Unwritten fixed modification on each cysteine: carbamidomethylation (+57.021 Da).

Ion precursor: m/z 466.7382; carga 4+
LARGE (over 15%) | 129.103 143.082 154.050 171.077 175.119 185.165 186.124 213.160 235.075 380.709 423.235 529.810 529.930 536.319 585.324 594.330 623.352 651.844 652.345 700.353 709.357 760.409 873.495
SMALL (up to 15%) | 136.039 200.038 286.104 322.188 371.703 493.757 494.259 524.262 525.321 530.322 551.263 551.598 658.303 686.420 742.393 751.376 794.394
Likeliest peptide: LVSM[Oxidation]DDEGKIHSITFR
Certainty: 0.99
Precursor mass error: +2.2 ppm
Explained intensity: 73%
Bonds covered: 12 of 15
Neutral mass: 1862.924 Da
Fragment assignments:
y1: 175.119
a2: 185.165
int GK: 186.124
b2: 213.160
int SM[Oxidation]: 235.075
y2: 322.188
y6-H2O 2+: 371.703
y6 2+: 380.709
y3: 423.235
y9 2+: 529.810
y4: 536.319
y14 3+: 551.263
y14 3+ 13C: 551.598
y10-H2O 2+: 585.324
y10 2+: 594.330
y5: 623.352
y11 2+: 651.844
y11 2+ 13C: 652.345
y12-H2O 2+: 700.353
y12 2+: 709.357
y6-H2O: 742.393
y6: 760.409
y7: 873.495

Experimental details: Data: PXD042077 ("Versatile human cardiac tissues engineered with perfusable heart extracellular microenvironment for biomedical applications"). Organism(s): Sus scrofa domesticus. Decellularized porcine heart extracellular matrix (HEM) hydrogel, used as a scaffold for engineered human cardiac tissues, was profiled by bottom-up proteomics. The design tests reproducibility across production batches from one donor (A#1–A#3) and across different donor hearts (A, B, C). Conditions of this sample: material: decellularized heart extracellular matrix hydrogel. Peptides were produced with trypsin as the protease. Peptides were fragmented with HCD and the spectra were recorded on Q Exactive HF.